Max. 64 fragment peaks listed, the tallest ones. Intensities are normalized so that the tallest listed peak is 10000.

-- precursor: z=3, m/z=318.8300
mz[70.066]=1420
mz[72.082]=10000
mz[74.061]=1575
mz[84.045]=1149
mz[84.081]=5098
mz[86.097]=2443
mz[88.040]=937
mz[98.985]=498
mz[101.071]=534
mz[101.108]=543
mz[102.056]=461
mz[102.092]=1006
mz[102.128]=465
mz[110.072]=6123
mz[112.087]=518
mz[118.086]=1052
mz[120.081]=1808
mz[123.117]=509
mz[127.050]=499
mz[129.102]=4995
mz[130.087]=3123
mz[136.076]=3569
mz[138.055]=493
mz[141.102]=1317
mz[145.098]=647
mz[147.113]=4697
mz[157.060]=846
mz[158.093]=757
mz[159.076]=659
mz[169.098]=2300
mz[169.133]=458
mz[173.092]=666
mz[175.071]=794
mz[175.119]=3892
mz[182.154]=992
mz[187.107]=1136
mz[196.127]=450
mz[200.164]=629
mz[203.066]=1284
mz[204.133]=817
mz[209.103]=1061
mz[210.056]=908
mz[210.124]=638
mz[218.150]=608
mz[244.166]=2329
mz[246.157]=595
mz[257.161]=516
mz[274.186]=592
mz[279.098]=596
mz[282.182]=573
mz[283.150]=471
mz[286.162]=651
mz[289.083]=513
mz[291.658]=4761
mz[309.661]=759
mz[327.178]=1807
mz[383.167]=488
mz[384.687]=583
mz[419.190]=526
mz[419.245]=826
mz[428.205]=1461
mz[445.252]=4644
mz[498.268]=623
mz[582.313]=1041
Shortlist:
1) VSDAHGNVR [99%]
Modified residues: none; Formula: C38H63N15O14; Monoisotopic mass: 953.4679 Da; Explained intensity: 45%; Cleavages seen: 7 of 8; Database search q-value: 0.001; Protein match: Protein unc-112 (unc-112, Q18685); Residues: 580-588; Taxon: Caenorhabditis elegans; Measured neutral mass: 953.468 Da; Order not fixed by the main ion series: G6-N7
Fragment annotation: 175.119 -> y1; 274.186 -> y2; 445.252 -> y4; 582.313 -> y5; 291.658 -> y5++; 327.178 -> y6++; 384.687 -> y7++; 428.205 -> y8++; 187.107 -> b2; 158.093 -> y1-NH3; 257.161 -> y2-NH3; 283.150 -> y5-NH3++; 169.098 -> b2-H2O; 175.071 -> SD-CO internal; 203.066 -> SD internal; 209.103 -> AH internal; 72.082 -> imm V; 88.040 -> imm D; 110.072 -> imm H; 112.087 -> imm R-NH3

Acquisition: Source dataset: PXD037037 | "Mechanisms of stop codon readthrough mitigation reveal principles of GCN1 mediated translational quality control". Organisms in this study: Caenorhabditis elegans and Homo sapiens. Cleaved with trypsin. Fragmentation: HCD; instrument: Q Exactive HF.